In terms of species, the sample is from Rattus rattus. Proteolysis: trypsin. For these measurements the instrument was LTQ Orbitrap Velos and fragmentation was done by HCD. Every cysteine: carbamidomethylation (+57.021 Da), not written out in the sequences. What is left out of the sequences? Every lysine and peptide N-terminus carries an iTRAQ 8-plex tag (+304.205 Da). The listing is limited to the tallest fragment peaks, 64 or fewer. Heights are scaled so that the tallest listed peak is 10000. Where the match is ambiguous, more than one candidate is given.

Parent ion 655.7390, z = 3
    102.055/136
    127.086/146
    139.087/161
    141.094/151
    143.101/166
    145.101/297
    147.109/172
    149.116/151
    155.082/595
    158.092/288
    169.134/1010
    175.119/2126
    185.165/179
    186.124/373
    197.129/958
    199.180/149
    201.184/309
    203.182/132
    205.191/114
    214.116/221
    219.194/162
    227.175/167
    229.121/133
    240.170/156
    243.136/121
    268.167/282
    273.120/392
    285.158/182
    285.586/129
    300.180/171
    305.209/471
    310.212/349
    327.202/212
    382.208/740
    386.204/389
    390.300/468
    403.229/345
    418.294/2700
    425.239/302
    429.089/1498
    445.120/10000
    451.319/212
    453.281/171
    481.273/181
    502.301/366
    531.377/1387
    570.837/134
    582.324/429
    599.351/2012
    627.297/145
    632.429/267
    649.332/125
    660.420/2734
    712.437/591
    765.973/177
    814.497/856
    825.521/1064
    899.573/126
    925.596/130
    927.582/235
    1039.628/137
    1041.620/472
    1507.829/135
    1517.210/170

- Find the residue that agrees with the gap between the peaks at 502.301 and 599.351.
  gap=97.050; residue=proline (P); residue mass=97.053

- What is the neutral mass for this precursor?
  The neutral mass is 1964.195 Da, from (m/z − 1.00728) × 3.

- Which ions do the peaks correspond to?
  y(1) +R 175.119 | y(3) +LD 403.229 | y(4) +V 502.301 | y(5) +P 599.351 | y(5)++ 300.180 | y(6) +I 712.437 | y(7) +L 825.521 | b(1) +I 418.294 | b(2) +L 531.377 | b(3) +E 660.420 | b(5) +PG 814.497 | b(6) +L 927.582 | b(7) +N 1041.620 | y(1)-NH3 158.092 | y(2)-NH3 273.120 | y(3)-NH3 386.204 | y(4)-NH3++ 243.136 | y(5)-NH3 582.324 | a(1) 390.300 | a(3) 632.429 | int PG-CO 127.086 | int PG 155.082 | int PV-CO 169.134 | int NV-CO 186.124 | int PV 197.129 | int LI-CO 199.180 | int NV 214.116 | int LI 227.175 | int LD 229.121 | int PGL 268.167 | int GLN 285.158 | int IPV 310.212 | int LNV 327.202 | int PGLN 382.208 | int PVLD 425.239 | int PGLNV 481.273 | immonium E 102.055 | intact tag 305.209

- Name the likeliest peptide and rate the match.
  ILEPGLNVLIPVLDR (99%)

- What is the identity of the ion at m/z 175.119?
  It is y(1) at m/z 175.119: the last residue (R), charge 1+.

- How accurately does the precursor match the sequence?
  The calculated m/z equals 655.7398; accordingly, the error equals -1.3 ppm.

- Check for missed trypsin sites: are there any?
  It has none.